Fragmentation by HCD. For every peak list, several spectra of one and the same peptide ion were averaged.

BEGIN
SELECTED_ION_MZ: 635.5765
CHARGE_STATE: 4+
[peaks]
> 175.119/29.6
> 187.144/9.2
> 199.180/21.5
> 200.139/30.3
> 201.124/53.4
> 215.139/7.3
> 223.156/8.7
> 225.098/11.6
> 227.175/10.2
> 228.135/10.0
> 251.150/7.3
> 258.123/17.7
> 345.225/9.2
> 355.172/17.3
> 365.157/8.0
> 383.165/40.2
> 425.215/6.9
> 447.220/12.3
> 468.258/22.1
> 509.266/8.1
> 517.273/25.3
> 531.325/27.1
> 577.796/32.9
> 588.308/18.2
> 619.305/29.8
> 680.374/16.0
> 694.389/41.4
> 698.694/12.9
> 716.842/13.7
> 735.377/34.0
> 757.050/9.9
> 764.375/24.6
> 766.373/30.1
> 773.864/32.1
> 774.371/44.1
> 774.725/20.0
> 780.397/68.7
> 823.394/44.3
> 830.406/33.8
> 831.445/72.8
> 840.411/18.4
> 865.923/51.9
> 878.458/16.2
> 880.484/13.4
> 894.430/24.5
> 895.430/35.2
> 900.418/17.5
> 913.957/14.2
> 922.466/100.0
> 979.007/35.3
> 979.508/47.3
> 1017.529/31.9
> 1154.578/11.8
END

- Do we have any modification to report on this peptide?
  No, nothing to report.

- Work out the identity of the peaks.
  175.12	y1
345.23	y3
531.33	y5
694.39	y6
831.45	y7
1017.53	y8
509.27	y8 2+
1154.58	y9
577.80	y9 2+
716.84	y11 2+
773.86	y12 2+
830.41	y13 2+
865.92	y14 2+
922.47	y15 2+
979.01	y16 2+
698.69	y17 3+
780.40	y20 3+
201.12	b2
880.48	b9
913.96	y15-NH3 2+
199.18	internal IL-CO
200.14	internal LN-CO
223.16	internal HI-CO
225.10	internal SH
227.18	internal IL
228.14	internal LN
251.15	internal HI
383.17	internal ASSH
425.22	internal SSHI
774.37	y12 2+ iso1
979.51	y16 2+ iso1

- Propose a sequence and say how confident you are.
  SIASSHILALNYDHWHYSVVAR (99%)

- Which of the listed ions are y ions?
  y1, y3, y5, y6, y7, y8, y9, y11, y12, y13, y14, y15, y16, y17 and y20.

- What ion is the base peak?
  Ion y15 2+ is the peak at m/z 922.466: the last 15 residues (LALNYDHWHYSVVAR), charge 2+.